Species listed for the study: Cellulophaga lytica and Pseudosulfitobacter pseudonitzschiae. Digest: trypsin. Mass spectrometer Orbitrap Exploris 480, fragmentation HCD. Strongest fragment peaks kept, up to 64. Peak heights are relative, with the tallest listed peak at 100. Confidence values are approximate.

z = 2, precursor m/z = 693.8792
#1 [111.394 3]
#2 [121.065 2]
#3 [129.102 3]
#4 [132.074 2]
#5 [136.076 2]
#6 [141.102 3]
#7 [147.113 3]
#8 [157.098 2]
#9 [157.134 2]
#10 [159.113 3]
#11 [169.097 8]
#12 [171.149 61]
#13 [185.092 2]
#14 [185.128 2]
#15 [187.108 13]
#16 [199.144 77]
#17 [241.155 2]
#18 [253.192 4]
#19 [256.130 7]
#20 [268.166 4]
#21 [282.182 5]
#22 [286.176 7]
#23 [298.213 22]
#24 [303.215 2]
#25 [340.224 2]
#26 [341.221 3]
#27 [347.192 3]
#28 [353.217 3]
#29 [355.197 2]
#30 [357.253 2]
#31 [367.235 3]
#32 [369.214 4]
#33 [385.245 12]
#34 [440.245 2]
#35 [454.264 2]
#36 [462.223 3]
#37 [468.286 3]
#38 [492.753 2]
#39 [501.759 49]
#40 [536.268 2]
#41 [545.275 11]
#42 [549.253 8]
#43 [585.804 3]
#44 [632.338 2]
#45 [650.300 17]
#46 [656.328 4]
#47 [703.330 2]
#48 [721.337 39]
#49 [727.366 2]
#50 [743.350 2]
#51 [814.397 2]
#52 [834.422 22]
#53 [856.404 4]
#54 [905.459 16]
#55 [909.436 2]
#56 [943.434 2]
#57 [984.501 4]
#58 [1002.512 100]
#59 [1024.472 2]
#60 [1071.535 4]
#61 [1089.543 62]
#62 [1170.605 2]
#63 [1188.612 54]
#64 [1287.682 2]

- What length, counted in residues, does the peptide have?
  A total of 14 residues.

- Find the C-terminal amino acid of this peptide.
  K, that is, lysine.

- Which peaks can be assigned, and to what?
  147.113 y1 +K; 347.192 y3 +AE; 462.223 y4 +D; 549.253 y5 +S; 650.300 y6 +T; 721.337 y7 +A; 834.422 y8 +I; 905.459 y9 +A; 1002.512 y10 +P; 501.759 y10++; 1089.543 y11 +S; 545.275 y11++; 1188.612 y12 +V; 1287.682 y13 +V; 199.144 b2 +VV; 298.213 b3 +V; 385.245 b4 +S; 129.102 y1-H2O; 703.330 y7-H2O; 984.501 y10-H2O; 492.753 y10-H2O++; 1071.535 y11-H2O; 536.268 y11-H2O++; 1170.605 y12-H2O; 585.804 y12-H2O++; 367.235 b4-H2O; 171.149 a2; 357.253 a4; 141.102 internal PA-CO; 157.098 internal SP-CO; 157.134 internal AI-CO; 159.113 internal VS-CO; 169.097 internal PA; 185.092 internal SP; 185.128 internal AI; 187.108 internal VS; 256.130 internal SPA; 268.166 internal VVS-H2O; 282.182 internal PAI; 286.176 internal VVS; 353.217 internal PAIA; 355.197 internal VSPA; 369.214 internal SPAI; 454.264 internal PAIAT

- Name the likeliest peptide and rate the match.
  VVVSPAIATSDAEK [0.99]

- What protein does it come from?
  Peroxidase (Celly_1157, F0RFN7, Cellulophaga lytica), residues 178 to 191.